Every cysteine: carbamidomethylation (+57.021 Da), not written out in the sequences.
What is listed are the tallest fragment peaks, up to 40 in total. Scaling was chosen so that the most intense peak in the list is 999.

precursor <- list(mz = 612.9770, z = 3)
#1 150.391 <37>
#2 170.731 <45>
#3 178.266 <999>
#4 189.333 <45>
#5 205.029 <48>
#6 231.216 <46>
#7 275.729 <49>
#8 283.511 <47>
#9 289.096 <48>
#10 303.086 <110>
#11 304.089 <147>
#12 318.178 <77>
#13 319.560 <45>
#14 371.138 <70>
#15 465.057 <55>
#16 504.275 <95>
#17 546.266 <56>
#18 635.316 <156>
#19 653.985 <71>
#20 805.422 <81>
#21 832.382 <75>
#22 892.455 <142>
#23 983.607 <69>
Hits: {"GTGLTECILSGIMSVNGK": "90%"}
Modified residues: only the fixed ones
Molecular formula: C76H133N21O27S2
Mass error: -1.6 ppm
Bonds covered: 6 of 17
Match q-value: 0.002
Peptide ends: one end was not made by the enzyme
Labelled peaks: 318.178 is y3+ +NGK, 504.275 is y5+ +SV, 635.316 is y6+ +M, 805.422 is y8+ +GI, 892.455 is y9+ +S, 832.382 is b8+

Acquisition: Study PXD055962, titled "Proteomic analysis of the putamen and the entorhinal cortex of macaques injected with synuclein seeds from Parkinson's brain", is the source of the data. The sample: organism: Papio (baboon). The protein sample was treated with trypsin for digestion. Acquisition: HCD on Orbitrap Fusion Lumos.